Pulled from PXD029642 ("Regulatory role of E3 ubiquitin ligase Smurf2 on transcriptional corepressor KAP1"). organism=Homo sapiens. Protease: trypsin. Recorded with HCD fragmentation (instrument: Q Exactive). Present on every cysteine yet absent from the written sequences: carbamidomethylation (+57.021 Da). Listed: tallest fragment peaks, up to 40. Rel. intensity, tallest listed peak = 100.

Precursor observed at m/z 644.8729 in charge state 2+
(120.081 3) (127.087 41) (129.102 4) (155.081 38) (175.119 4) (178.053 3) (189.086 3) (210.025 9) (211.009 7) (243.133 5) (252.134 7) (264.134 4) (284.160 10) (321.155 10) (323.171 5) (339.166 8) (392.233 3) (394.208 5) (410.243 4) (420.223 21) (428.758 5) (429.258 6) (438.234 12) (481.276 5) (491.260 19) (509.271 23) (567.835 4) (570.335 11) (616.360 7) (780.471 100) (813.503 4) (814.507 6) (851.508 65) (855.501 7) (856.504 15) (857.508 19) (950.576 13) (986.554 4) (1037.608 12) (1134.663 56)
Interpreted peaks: a(2) 127.09, b(2) 155.08, y(1) 175.12, b(3) 252.13, internal PSV 284.16, b(4)-H2O 321.16, b(4) 339.17, b(5)-H2O 420.22, b(5) 438.23, a(6) 481.28, b(6)-H2O 491.26, b(6) 509.27, y(12)^2+ 567.84, y(6) 570.34, y(13)^2+ 616.36, y(8) 780.47, y(9) 851.51, y(10) 950.58, y(11) 1037.61, y(12) 1134.66
Putative peptide: GPPSVAPLPAGIGR - 0.99
Modifications: none
Molecular formula: C58H97N17O16
Mass error: +1.0 ppm
Matched intensity: 79%
Bonds covered: 8 of 13
Protein match: Zinc finger protein 273 (ZNF273, Q14593)
Position in protein: 7-20
Order not fixed by the main ion series: P7-L8, P9-G13